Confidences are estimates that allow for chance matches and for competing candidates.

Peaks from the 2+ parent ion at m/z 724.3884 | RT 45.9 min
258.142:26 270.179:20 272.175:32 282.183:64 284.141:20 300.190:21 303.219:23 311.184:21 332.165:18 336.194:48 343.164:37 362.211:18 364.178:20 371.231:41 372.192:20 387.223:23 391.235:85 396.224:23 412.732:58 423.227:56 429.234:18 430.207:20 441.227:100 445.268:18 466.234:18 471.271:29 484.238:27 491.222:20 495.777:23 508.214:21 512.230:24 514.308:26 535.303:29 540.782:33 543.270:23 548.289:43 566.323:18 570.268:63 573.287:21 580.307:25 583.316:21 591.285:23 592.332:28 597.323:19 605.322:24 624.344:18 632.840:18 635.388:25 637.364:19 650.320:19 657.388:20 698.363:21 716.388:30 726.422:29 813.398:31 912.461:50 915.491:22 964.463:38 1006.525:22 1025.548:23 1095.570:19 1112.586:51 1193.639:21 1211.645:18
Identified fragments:
y3 +VAF: 336.194
y4 +S: 423.227
y6 +VL: 635.388
b4: 441.227
b5 +E: 570.268
b6 +K: 698.363
b7 +D: 813.398
b8 +V: 912.461
b9 +L: 1025.548
b10 +S: 1112.586
b11 +V: 1211.645
b10-NH3: 1095.570
b10-NH3^2+: 548.289
b11-H2O: 1193.639
b11-H2O^2+: 597.323
b12-H2O^2+: 632.840
int LSVA: 371.231
Likeliest peptide: FVGHEKDVLSVAF
Confidence in the match: confident
Modified residues: none
Molecular formula: C68H102N16O19
Theoretical neutral mass: 1446.7507 Da
Mass error: +8.0 ppm
Share of listed intensity explained: 34%
Cleavages seen: 8 of 12
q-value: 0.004
Protein match: Predicted protein (LOC123444140, F2DSU6)
Order not fixed by the main ion series: F1-H4, A12-F13

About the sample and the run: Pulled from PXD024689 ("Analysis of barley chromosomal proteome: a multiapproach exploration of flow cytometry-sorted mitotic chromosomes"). In terms of species, the sample is from Hordeum vulgare. Sample conditions: strain: Morex. Digestion protease: trypsin. MS instrument: maXis.